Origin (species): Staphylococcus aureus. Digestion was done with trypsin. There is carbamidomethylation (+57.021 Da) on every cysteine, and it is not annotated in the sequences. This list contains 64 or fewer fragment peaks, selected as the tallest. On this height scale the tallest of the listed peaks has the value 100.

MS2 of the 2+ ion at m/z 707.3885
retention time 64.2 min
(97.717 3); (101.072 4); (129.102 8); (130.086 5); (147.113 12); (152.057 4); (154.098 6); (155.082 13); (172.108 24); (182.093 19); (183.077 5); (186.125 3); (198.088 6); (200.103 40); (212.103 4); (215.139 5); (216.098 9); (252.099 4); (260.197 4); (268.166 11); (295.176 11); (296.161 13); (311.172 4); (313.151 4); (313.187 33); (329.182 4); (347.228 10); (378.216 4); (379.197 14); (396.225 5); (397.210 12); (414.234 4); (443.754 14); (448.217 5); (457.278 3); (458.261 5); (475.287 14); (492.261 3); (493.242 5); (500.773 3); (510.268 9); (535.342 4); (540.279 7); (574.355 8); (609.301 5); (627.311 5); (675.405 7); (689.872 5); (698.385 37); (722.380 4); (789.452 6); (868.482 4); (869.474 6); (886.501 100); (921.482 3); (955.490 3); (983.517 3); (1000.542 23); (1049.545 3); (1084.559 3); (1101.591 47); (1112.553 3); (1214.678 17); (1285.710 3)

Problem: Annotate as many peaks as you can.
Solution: 147.113 -> y1 +K | 260.197 -> y2 +I | 347.228 -> y3 +S | 475.287 -> y4 +Q | 574.355 -> y5 +V | 675.405 -> y6 +T | 789.452 -> y7 +N | 886.501 -> y8 +P | 443.754 -> y8^2+ | 1000.542 -> y9 +N | 500.773 -> y9^2+ | 1101.591 -> y10 +T | 1214.678 -> y11 +I | 1285.710 -> y12 +A | 200.103 -> b2 +QA | 313.187 -> b3 +I | 414.234 -> b4 +T | 129.102 -> y1-H2O | 130.086 -> y1-NH3 | 457.278 -> y4-H2O | 458.261 -> y4-NH3 | 868.482 -> y8-H2O | 869.474 -> y8-NH3 | 983.517 -> y9-NH3 | 492.261 -> y9-NH3^2+ | 1084.559 -> y10-NH3 | 182.093 -> b2-H2O | 183.077 -> b2-NH3 | 295.176 -> b3-H2O | 296.161 -> b3-NH3 | 396.225 -> b4-H2O | 397.210 -> b4-NH3 | 510.268 -> b5-H2O | 921.482 -> b9-H2O | 1049.545 -> b10-H2O | 101.072 -> a1 | 172.108 -> a2 | 698.385 -> p-H2O^2+ | 198.088 -> internal-TN-H2O | 212.103 -> internal-NP | 215.139 -> internal-IT | 216.098 -> internal-TN | 311.172 -> internal-ITN-H2O | 313.151 -> internal-TNP | 329.182 -> internal-ITN | 540.279 -> internal-PNTVQ | 627.311 -> internal-PNTVQS

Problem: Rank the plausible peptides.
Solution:
- QAITNPNTVQSIK 0.99

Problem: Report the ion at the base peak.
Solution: It is y8 at m/z 886.501: the last 8 residues (PNTVQSIK), charge 1+.